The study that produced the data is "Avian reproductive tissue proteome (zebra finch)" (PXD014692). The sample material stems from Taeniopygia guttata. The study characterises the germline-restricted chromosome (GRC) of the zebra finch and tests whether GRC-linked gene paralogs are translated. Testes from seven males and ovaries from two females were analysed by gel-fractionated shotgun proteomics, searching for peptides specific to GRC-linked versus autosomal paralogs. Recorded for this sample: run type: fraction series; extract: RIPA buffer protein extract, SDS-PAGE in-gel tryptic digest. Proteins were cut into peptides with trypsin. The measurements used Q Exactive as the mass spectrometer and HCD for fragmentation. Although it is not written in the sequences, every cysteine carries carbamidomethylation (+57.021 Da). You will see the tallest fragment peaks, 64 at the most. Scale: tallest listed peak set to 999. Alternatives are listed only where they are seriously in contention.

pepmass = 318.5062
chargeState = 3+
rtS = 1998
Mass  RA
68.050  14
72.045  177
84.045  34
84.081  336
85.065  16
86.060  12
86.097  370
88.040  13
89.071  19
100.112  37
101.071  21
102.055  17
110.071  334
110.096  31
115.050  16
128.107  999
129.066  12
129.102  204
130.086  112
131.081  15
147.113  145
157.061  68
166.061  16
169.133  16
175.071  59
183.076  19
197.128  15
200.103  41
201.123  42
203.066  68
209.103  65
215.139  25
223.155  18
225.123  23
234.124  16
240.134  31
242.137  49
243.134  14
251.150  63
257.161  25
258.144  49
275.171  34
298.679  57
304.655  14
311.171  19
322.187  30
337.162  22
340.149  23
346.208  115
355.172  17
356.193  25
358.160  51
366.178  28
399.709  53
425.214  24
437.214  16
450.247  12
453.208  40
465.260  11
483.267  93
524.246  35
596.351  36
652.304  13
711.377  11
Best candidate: [Acetyl]-LSDLHAQK
Match confidence: 0.90
Mods: acetylation on the N-terminus
Calculated monoisotopic mass: 952.4978 Da
Intensity explained: 84%
Cleavages seen: 7 of 7
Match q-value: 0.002
Observed mass: 952.497 Da
Order not shown by the fragments: none
Annotated peaks:
ion	m/z
y1	147.113
y2	275.171
y3	346.208
y4	483.267
y4^2+	242.137
y5	596.351
y5^2+	298.679
y6	711.377
y6^2+	356.193
y7^2+	399.709
b2	243.134
b3	358.160
b5^2+	304.655
y1-18	129.102
y1-17	130.086
y2-18	257.161
y2-17	258.144
y4-18	465.260
b2-18	225.123
b3-18	340.149
a1	128.107
a2	215.139
internal-SD-28	175.071
internal-AQ	200.103
internal-SD	203.066
internal-HA	209.103
internal-LH-28	223.155
internal-LH	251.150
internal-LHA	322.187
internal-HAQ	337.162
internal-DLH	366.178
internal-DLHA	437.214
internal-LHAQ	450.247
internal-SDLH	453.208
Q-17 immonium	84.045
K-17 immonium	84.081
L/I immonium	86.097
D immonium	88.040
Q immonium	101.071
H immonium	110.071